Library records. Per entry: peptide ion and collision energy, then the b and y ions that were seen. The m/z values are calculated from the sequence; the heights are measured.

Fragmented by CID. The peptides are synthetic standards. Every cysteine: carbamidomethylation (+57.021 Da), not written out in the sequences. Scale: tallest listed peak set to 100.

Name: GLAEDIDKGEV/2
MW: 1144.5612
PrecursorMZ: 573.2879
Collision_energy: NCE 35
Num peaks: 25
171.113 3 b2
242.150 7 b3
247.129 2 y2
274.140 1 y5 2+
304.150 3 y3
371.193 18 b4
388.195 1 y7 2+
421.716 1 b8 2+
432.245 6 y4
450.227 5 b9 2+
452.717 1 y8 2+
486.219 9 b5
488.235 19 y9 2+
514.748 100 b10 2+
544.777 7 y10 2+
547.272 23 y5
599.304 14 b6
660.356 10 y6
714.330 5 b7
775.383 22 y7
842.425 12 b8
899.447 11 b9
904.426 13 y8
975.463 13 y9
1028.490 60 b10

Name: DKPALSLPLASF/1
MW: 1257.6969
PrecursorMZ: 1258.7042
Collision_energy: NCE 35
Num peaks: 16
412.219 1 b4
437.239 1 y4
525.303 14 b5
534.292 27 y5
612.335 10 b6
647.376 12 y6
725.419 100 b7
734.408 2 y7
822.472 4 b8
847.492 3 y8
918.529 3 y9
935.556 20 b9
1006.593 78 b10
1015.582 48 y10
1093.625 52 b11
1143.677 63 y11

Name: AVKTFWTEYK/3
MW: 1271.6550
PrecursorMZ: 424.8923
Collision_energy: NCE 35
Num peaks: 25
147.113 2 y1
171.113 14 b2
220.113 1 y3 2+
270.637 13 y4 2+
274.166 2 b5 2+
299.208 1 b3
310.176 15 y2
363.676 14 y5 2+
367.205 31 b6 2+
400.255 1 b4
417.729 6 b7 2+
437.211 1 y6 2+
439.219 11 y3
482.250 4 b8 2+
487.735 1 y7 2+
540.266 43 y4
547.324 8 b5
551.782 86 y8 2+
563.782 100 b9 2+
601.316 14 y9 2+
726.346 4 y5
733.403 5 b6
834.451 1 b7
963.493 1 b8
974.462 1 y7

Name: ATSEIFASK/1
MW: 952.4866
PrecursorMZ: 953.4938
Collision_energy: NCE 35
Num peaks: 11
305.182 17 y3
389.167 12 b4
452.250 100 y4
502.251 20 b5
565.334 59 y5
649.319 25 b6
694.377 18 y6
720.356 29 b7
781.409 34 y7
807.388 18 b8
882.457 5 y8

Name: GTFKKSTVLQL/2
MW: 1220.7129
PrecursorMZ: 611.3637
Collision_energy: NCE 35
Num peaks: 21
260.160 28 y2
306.145 2 b3
373.245 21 y3
375.711 3 b7 2+
394.747 1 y7 2+
425.245 8 b8 2+
434.240 3 b4
458.795 4 y8 2+
481.787 11 b9 2+
532.329 36 y9 2+
545.816 100 b10 2+
562.335 15 b5
573.361 7 y5
649.367 7 b6
660.393 6 y6
788.488 27 y7
849.483 54 b8
916.583 14 y8
962.567 82 b9
1063.651 4 y9
1090.625 1 b10

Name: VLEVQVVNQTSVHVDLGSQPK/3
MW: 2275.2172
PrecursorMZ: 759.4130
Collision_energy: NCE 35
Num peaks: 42
213.160 1 b2
230.132 1 y4 2+
244.166 2 y2
258.642 1 y5 2+
315.184 1 y6 2+
342.202 13 b3
372.224 1 y3
422.232 1 y8 2+
441.271 9 b4
459.256 1 y4
490.762 9 y9 2+
516.278 5 y5
540.296 7 y10 2+
569.329 8 b5
583.812 24 y11 2+
629.362 10 y6
634.336 15 y12 2+
668.398 24 b6
698.365 10 y13 2+
717.391 4 b13 2+
744.389 13 y7
767.466 5 b7
804.921 100 y15 2+
824.439 2 b15 2+
843.457 7 y8
854.455 67 y16 2+
881.509 6 b8
918.484 93 y17 2+
953.007 2 b18 2+
968.018 58 y18 2+
980.516 10 y9
1009.568 3 b9
1017.037 6 b19 2+
1032.540 82 y19 2+
1065.563 3 b20 2+
1079.584 2 y10
1089.082 1 y20 2+
1110.615 9 b10
1166.616 2 y11
1197.647 1 b11
1267.664 3 y12
1395.723 1 y13

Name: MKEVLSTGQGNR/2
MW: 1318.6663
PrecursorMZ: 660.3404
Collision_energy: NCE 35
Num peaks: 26
260.143 21 b2
289.162 2 y2
346.183 6 y3
360.175 2 y7 2+
389.185 19 b3
395.212 1 b7 2+
466.251 2 y9 2+
474.242 11 y4
488.254 25 b4
516.263 1 b10 2+
531.263 32 y5
573.285 11 b11 2+
594.820 23 y11 2+
601.338 47 b5
632.311 81 y6
688.370 21 b6
719.343 100 y7
789.417 15 b7
832.427 72 y8
846.439 6 b8
931.496 47 y9
974.498 10 b9
1031.519 2 b10
1060.538 56 y10
1145.562 6 b11
1188.633 1 y11

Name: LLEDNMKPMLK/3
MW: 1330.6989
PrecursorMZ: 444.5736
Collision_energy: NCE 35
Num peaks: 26
130.602 1 y2 2+
147.113 1 y1
196.122 1 y3 2+
227.175 7 b2
260.197 1 y2
356.218 1 b3
374.216 1 y6 2+
391.237 1 y3
422.715 1 b7 2+
431.238 2 y7 2+
471.242 1 b8 2+
471.245 1 b4
488.751 4 y8 2+
536.762 1 b9 2+
553.273 100 y9 2+
585.288 1 b5
593.304 1 b10 2+
609.815 28 y10 2+
616.385 1 y5
716.328 1 b6
747.426 1 y6
844.423 1 b7
861.469 1 y7
941.476 1 b8
976.495 1 y8
1072.517 1 b9

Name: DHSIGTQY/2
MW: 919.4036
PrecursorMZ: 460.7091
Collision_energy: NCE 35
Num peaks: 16
182.081 46 y1
227.108 1 b4 2+
253.093 2 b2
306.143 1 b6 2+
310.140 9 y2
340.125 1 b3
370.172 12 b7 2+
403.196 1 y7 2+
411.187 2 y3
453.209 7 b4
468.209 2 y4
510.231 3 b5
581.293 1 y5
611.278 14 b6
668.325 1 y6
739.337 100 b7

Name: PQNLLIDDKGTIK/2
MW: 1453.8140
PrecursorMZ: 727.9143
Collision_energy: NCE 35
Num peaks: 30
226.119 20 b2
260.197 4 y2
331.198 1 y6 2+
340.162 31 b3
361.245 3 y3
418.266 16 y4
453.246 36 b4
501.795 2 y9 2+
519.285 1 b9 2+
546.361 60 y5
558.337 1 y10 2+
566.330 28 b5
598.320 4 b11 2+
615.359 20 y11 2+
654.862 4 b12 2+
661.388 53 y6
679.388 44 y12 2+
679.414 44 b6
776.415 63 y7
794.441 29 b7
889.499 100 y8
909.468 43 b8
1002.583 90 y9
1037.563 10 b9
1094.584 3 b10
1115.667 24 y10
1195.632 9 b11
1229.710 61 y11
1308.716 19 b12
1357.769 1 y12

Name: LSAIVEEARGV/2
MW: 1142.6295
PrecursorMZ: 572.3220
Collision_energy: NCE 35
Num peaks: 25
175.108 5 y2
201.123 4 b2
266.148 1 y5 2+
272.160 14 b3
331.209 20 y3
380.203 2 y7 2+
385.245 25 b4
402.246 20 y4
436.745 2 y8 2+
472.264 8 y9 2+
484.313 29 b5
485.272 56 b9 2+
513.783 30 b10 2+
515.780 5 y10 2+
531.289 25 y5
613.356 10 b6
660.331 77 y6
742.398 9 b7
759.400 100 y7
813.435 10 b8
872.484 17 y8
943.521 16 y9
969.536 28 b9
1026.558 4 b10
1030.553 3 y10

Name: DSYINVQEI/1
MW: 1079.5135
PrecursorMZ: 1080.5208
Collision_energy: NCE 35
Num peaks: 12
366.130 2 b3
389.203 6 y3
479.214 8 b4
488.271 3 y4
593.257 10 b5
602.314 15 y5
692.325 90 b6
715.398 9 y6
820.384 29 b7
878.462 5 y7
949.426 100 b8
965.494 1 y8

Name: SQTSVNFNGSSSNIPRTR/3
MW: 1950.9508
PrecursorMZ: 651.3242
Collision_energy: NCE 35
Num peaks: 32
216.098 9 b2
265.164 1 y4 2+
276.167 1 y2
317.146 3 b3
378.727 1 y6 2+
404.178 1 b4
422.243 1 y7 2+
432.268 1 y3
465.759 1 y8 2+
503.246 2 b5
509.275 1 y9 2+
529.320 1 y4
537.786 3 y10 2+
594.808 11 y11 2+
617.289 2 b6
668.342 6 y12 2+
725.363 31 y13 2+
756.448 1 y6
764.357 1 b7
774.898 12 y14 2+
818.414 56 y15 2+
843.480 1 y7
868.937 100 y16 2+
878.400 1 b8
889.427 1 b17 2+
930.512 1 y8
935.422 1 b9
1017.544 1 y9
1022.454 1 b10
1074.565 1 y10
1310.561 1 b13
1423.645 1 b14

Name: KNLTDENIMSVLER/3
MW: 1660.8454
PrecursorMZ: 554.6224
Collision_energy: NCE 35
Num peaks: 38
175.119 5 y1
209.126 1 y3 2+
229.142 12 b4 2+
243.145 4 b2
258.661 2 y4 2+
302.177 6 y5 2+
304.162 24 y2
351.177 2 b6 2+
356.229 4 b3
367.697 30 y6 2+
408.198 12 b7 2+
417.246 60 y3
424.239 11 y7 2+
457.277 6 b4
464.740 67 b8 2+
481.260 14 y8 2+
516.314 41 y4
530.261 71 b9 2+
545.782 51 y9 2+
572.304 3 b5
573.777 24 b10 2+
603.295 96 y10 2+
603.346 96 y5
623.311 28 b11 2+
653.819 3 y11 2+
679.853 34 b12 2+
701.346 10 b6
710.361 12 y12 2+
734.387 100 y6
744.374 14 b13 2+
767.383 4 y13 2+
815.389 35 b7
847.471 22 y7
928.473 36 b8
961.514 3 y8
1059.514 4 b9
1146.546 1 b10
1245.614 1 b11